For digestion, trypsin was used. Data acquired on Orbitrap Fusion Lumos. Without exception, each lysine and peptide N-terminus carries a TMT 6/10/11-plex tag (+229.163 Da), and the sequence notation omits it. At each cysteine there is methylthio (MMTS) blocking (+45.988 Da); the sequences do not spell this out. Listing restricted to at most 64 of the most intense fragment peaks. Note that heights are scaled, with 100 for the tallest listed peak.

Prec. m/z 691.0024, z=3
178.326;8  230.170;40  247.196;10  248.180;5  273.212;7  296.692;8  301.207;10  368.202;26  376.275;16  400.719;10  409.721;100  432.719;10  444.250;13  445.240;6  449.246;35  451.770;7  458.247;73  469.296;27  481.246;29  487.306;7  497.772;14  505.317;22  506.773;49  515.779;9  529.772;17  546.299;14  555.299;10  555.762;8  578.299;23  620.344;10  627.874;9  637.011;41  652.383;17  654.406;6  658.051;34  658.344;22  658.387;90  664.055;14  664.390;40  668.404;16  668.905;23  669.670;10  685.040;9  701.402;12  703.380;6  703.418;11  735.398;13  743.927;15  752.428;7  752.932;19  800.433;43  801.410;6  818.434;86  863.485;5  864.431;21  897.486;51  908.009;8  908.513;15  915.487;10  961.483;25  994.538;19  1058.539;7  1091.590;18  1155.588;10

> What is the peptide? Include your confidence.
RSFDT(ph)PPPPM(ox)DEK
Conf.: confident, 99%

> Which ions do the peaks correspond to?
230.170,intact tag
368.202,b4++
376.275,y1
400.719,y5-CH4SO++
409.721,b5-H3PO4++
432.719,y5++
449.246,y6-CH4SO++
458.247,b6-H3PO4++
481.246,y6++
487.306,y2-H2O
497.772,y7-CH4SO++
505.317,y2
506.773,b7-H3PO4++
529.772,y7++
546.299,y8-CH4SO++
555.299,b8-H3PO4++
555.762,b7++
578.299,y8++
620.344,y3
658.344,parent-H3PO4+++
669.670,parent-CH4SO+++
703.380,y4-CH4SO
735.398,b4
800.433,y5-CH4SO
818.434,b5-H3PO4
864.431,y5
897.486,y6-CH4SO
915.487,b6-H3PO4
961.483,y6
994.538,y7-CH4SO
1058.539,y7
1091.590,y8-CH4SO
1155.588,y8

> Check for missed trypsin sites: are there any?
1, located after R1.